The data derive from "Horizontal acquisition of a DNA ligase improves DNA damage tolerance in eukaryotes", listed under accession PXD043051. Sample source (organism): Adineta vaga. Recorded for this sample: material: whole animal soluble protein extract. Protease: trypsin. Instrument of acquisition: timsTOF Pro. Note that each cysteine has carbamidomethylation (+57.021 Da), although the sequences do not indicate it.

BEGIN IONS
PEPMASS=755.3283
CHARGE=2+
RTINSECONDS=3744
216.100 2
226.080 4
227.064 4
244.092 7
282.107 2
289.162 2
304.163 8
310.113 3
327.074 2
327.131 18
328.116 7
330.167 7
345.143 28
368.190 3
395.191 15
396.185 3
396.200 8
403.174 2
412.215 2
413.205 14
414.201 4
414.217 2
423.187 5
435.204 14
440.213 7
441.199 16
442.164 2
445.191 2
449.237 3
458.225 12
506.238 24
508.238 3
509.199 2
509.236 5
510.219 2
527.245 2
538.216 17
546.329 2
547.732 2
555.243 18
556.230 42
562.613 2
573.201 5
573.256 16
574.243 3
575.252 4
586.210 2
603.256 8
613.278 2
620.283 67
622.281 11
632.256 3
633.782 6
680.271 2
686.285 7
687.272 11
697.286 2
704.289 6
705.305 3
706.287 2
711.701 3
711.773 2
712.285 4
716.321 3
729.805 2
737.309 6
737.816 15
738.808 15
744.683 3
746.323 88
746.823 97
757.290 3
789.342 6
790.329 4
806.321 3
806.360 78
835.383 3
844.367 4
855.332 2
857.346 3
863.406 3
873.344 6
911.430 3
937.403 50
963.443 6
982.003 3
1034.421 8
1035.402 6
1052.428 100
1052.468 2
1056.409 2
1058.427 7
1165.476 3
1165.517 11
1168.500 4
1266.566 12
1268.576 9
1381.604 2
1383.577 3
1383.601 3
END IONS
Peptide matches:
1. QDTIDMWNAMER (near certain, 99%)
Mods: none
Calculated mass: 1508.6388 Da
Precursor mass error: +2.2 ppm
Share of listed intensity explained: 75%
Bonds covered: 10 of 11
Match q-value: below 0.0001
From protein: Di-N-acetylchitobiase (XAT740_LOCUS24179, A0A814X385)
Neutral mass: 1508.642 Da
Fragment assignments: 304.163 -> y2; 435.204 -> y3; 506.238 -> y4; 620.283 -> y5; 806.360 -> y6; 937.403 -> y7; 1052.428 -> y8; 1165.517 -> y9; 1266.566 -> y10; 633.782 -> y10++; 1381.604 -> y11; 244.092 -> b2; 345.143 -> b3; 458.225 -> b4; 573.256 -> b5; 704.289 -> b6; 603.256 -> y5-NH3; 789.342 -> y6-NH3; 1034.421 -> y8-H2O; 1035.402 -> y8-NH3; 226.080 -> b2-H2O; 227.064 -> b2-NH3; 327.131 -> b3-H2O; 328.116 -> b3-NH3; 440.213 -> b4-H2O; 441.199 -> b4-NH3; 555.243 -> b5-H2O; 556.230 -> b5-NH3; 686.285 -> b6-H2O; 687.272 -> b6-NH3; 873.344 -> b7-NH3; 1058.427 -> b9-NH3; 216.100 -> a2; 746.323 -> prec-H2O++; 746.823 -> prec-NH3++; 330.167 -> int(DTI); 445.191 -> int(DTID)